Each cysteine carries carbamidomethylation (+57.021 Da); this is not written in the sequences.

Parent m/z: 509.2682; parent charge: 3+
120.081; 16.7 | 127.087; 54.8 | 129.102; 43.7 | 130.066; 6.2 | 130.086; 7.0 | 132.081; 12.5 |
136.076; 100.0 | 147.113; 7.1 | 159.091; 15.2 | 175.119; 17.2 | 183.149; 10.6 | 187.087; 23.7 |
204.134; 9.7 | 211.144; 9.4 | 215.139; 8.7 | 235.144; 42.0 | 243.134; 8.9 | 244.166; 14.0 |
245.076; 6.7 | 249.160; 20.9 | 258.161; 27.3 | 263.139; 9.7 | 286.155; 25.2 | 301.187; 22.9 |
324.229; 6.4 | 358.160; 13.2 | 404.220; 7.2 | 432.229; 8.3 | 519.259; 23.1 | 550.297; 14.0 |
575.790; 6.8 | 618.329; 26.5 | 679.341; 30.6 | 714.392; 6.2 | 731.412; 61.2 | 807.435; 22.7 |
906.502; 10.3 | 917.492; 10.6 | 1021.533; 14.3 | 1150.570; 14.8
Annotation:
175.119  y1+
550.297  y4+
679.341  y5+
807.435  y6+
404.220  y6++
906.502  y7+
1021.533  y8+
1150.570  y9+
575.790  y9++
263.139  b2+
235.144  a2+
358.160  int IED
120.081  immonium F
136.076  immonium Y
Possible sequences:
  VYIEDVKEEFVR (confidence 99%)
PTMs: none
Error: +0.2 ppm
Share of listed intensity explained: 40%
Cleavages seen: 8 of 11
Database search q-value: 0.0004
Neutral mass: 1524.783 Da
Order not shown by the fragments: V1-Y2, E9-V11

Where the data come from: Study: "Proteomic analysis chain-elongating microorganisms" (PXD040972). Conditions of this sample: organism: Clostridium kluyveri-dominated enrichment culture; material: cell pellet; medium: mineral medium. The digesting enzyme was trypsin. The peptide ions were fragmented by HCD; the mass spectrometer was Q Exactive.